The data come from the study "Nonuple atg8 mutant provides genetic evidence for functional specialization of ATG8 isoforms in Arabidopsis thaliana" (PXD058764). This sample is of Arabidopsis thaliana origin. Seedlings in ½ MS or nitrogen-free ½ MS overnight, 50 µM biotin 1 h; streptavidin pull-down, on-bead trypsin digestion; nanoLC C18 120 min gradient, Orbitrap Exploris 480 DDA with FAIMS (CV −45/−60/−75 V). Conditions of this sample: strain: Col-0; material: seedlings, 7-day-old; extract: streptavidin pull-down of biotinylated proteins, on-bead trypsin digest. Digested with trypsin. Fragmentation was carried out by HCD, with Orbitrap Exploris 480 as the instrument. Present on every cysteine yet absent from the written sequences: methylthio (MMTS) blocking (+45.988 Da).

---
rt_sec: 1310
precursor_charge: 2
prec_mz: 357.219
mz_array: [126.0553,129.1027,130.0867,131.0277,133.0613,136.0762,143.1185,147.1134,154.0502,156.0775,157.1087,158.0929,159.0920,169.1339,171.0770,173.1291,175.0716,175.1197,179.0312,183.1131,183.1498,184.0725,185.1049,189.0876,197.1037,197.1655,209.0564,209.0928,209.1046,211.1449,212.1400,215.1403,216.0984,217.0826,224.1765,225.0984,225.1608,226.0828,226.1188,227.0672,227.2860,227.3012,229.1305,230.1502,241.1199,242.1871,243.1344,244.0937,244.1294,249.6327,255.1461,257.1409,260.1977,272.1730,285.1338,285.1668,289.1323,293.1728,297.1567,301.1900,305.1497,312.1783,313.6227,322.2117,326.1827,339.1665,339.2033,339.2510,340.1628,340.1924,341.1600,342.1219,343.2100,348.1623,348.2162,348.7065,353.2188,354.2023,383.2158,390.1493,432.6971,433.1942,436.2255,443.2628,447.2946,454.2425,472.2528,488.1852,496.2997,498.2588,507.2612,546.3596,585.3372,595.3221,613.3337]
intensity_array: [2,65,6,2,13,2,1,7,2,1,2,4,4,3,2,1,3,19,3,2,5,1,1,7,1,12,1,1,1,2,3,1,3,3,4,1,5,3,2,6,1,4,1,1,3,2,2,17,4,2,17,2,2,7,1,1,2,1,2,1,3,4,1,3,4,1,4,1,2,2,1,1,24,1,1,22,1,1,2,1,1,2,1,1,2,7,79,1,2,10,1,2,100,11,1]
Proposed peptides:
  KGGPNLK (75%)
Measured neutral mass: 712.423 Da
Assignments:
| m/z | ion |
|---|---|
| 585.34 | y6 |
| 129.10 | y1-18 |
| 348.71 | parent-17^2 |
| 147.11 | y1 |
| 454.24 | b5 |
| 130.09 | y1-17 |
| 242.19 | y2-18 |
| 260.20 | y2 |
| 226.12 | b3-17 |
| 348.22 | parent-18^2 |
| 293.17 | y6^2 |